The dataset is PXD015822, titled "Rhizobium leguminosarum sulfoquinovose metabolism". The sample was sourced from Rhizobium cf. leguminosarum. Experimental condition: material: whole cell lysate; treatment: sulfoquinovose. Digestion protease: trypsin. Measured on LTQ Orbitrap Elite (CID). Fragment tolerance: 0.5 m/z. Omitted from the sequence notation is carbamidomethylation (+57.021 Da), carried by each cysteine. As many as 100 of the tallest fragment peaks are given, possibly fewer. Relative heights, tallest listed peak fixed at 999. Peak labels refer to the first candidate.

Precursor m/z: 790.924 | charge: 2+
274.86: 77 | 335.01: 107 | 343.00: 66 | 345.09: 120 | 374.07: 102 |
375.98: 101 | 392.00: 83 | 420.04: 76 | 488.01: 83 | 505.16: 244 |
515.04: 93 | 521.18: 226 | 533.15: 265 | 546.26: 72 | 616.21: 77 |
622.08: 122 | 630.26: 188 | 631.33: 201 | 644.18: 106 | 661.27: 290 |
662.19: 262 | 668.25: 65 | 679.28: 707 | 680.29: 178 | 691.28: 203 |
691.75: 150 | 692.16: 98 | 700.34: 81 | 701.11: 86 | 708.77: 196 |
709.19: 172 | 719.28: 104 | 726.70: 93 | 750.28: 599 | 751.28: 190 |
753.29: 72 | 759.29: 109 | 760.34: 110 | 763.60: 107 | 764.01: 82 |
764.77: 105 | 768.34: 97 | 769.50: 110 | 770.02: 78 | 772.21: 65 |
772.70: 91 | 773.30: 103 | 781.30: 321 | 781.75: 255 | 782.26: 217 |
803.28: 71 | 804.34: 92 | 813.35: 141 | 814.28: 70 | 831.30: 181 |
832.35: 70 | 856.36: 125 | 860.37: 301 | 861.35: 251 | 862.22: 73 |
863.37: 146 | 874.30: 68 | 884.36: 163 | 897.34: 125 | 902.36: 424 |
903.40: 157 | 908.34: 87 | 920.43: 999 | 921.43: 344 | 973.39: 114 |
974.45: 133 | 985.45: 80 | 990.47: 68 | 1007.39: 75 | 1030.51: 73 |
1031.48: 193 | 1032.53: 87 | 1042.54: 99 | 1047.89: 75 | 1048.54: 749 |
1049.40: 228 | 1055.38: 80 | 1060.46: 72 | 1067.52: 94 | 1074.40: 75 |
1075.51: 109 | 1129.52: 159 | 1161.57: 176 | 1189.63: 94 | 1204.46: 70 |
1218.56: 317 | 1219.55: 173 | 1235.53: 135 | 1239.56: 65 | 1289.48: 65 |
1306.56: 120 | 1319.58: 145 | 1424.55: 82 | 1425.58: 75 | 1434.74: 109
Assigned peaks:
a4	335.01
b4-H2O	345.09
y3	374.07
a5	392.00
b5	420.04
a6	505.16
y4	521.18
b6	533.15
b7-NH3	644.18
b7	661.27
y6	679.28
y6 M+1	680.29
y13²⁺	691.28
y7	750.28
y7 M+1	751.28
precursor-H2O²⁺	781.75
a9	803.28
b9-H2O	813.35
b9	831.30
b9 M+1	832.35
y8	863.37
a10	874.30
b10-H2O	884.36
b10	902.36
y9	920.43
y9 M+1	921.43
y10-H2O	1030.51
y10-NH3	1031.48
y10-NH3 M+1	1032.53
y10	1048.54
y10 M+1	1049.40
b12	1060.46
y11	1161.57
y12	1218.56
y12 M+1	1219.55
b14-NH3	1289.48
b14	1306.56
b15 or y14-H2O	1434.74
Putative peptide: AGAYGIQGLAGTFVQK 99%
Chemical formula: C72H113N19O21
Matched intensity: 55%
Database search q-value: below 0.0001